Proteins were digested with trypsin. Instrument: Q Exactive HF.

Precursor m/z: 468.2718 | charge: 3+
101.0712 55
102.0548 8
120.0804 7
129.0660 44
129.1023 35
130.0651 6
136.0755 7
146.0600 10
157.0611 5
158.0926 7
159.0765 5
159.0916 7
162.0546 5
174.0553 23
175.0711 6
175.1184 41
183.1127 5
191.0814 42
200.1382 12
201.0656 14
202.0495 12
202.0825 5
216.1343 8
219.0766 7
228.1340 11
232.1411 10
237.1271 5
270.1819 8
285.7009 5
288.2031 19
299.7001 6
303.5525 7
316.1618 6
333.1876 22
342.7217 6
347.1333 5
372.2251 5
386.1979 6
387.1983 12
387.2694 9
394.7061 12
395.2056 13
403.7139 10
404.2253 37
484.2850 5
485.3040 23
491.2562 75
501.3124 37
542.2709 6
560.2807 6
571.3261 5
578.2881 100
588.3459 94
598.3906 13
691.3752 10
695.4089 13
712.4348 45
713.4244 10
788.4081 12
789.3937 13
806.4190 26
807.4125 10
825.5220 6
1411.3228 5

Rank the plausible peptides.
SKGVILNISSATGR
Match confidence: 98%

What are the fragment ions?
175.1184 (y1) | 232.1411 (y2) | 333.1876 (y3) | 404.2253 (y4) | 491.2562 (y5) | 578.2881 (y6) | 691.3752 (y7) | 216.1343 (b2) | 372.2251 (b4) | 485.3040 (b5) | 598.3906 (b6) | 299.7001 (b6^2+) | 712.4348 (b7) | 825.5220 (b8) | 158.0926 (y1-NH3) | 316.1618 (y3-NH3) | 387.1983 (y4-NH3) | 237.1271 (y5-H2O^2+) | 560.2807 (y6-H2O) | 695.4089 (b7-NH3) | 157.0611 (internal SS-H2O) | 159.0765 (internal SA) | 175.0711 (internal SS) | 200.1382 (internal LN-CO) | 228.1340 (internal LN) | 270.1819 (internal GVI)

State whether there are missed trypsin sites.
1 missed, following K2.

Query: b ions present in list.
b2, b4, b5, b6, b7 and b8.

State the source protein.
Very-long-chain 3-oxoacyl-CoA reductase (HSD17B12, F6RBM0), residues 238 to 251.

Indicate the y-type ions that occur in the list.
y1, y2, y3, y4, y5, y6 and y7.